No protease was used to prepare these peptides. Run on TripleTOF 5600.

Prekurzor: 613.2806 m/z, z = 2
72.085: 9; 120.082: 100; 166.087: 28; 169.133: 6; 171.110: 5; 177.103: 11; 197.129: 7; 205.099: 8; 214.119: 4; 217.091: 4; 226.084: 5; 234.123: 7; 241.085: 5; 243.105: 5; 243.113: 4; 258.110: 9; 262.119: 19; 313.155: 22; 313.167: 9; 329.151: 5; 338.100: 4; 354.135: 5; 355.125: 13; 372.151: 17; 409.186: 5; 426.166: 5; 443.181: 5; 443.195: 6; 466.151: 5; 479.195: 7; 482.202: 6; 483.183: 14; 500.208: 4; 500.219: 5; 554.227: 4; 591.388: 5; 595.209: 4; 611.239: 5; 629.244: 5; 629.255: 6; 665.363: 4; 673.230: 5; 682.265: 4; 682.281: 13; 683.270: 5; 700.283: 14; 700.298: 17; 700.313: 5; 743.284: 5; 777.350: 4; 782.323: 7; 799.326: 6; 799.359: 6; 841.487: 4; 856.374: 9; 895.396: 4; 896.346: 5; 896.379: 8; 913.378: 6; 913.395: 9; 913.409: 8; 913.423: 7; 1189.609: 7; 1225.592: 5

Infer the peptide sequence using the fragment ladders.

The precursor ion at m/z 613.2806 carries charge 2+, so its neutral mass is 1224.547 Da.

The b series goes from the N-terminus, and its starting value is a proton (1.007):
b2 258.110: +257.103 = maybe A + W, or E + Q; order not shown
b3 372.151: +114.041 = N
b4 500.208: +128.057 = Q
b5 629.255: +129.047 = E
b6 700.283: +71.028 = A
b7 799.359: +99.076 = V
b8 856.374: +57.015 = G
b9 913.395: +57.021 = G
Step from the final b ion to the whole peptide (MH+ - H2O): 294.15 = possibly F + F

Reading, N- to C-terminus: [257.103]NQEAVGG[294.15] (unresolved stretches are given as masses).

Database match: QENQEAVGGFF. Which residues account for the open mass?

Gap 257.103 -> QE (257.101)
Gap 294.15 -> FF (294.137)
Calculated mass 1224.541 Da; observed 1224.547 Da.

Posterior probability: 0.99
Annotation: 120.08 [immonium F], 166.09 [y1], 177.10 [int(GF-CO)], 205.10 [int(GF)], 214.12 [int(VGG)], 241.09 [b2-NH3], 258.11 [b2], 262.12 [int(GGF)], 313.16 [y2], 354.14 [b3-H2O], 355.13 [b3-NH3], 372.15 [b3], 409.19 [y4-H2O], 482.20 [b4-H2O], 483.18 [b4-NH3], 500.21 [b4], 611.24 [b5-H2O], 629.26 [b5], 682.28 [b6-H2O], 683.27 [b6-NH3], 700.28 [b6], 782.32 [b7-NH3], 799.36 [b7], 856.37 [b8], 895.40 [b9-H2O], 896.38 [b9-NH3], 913.40 [b9]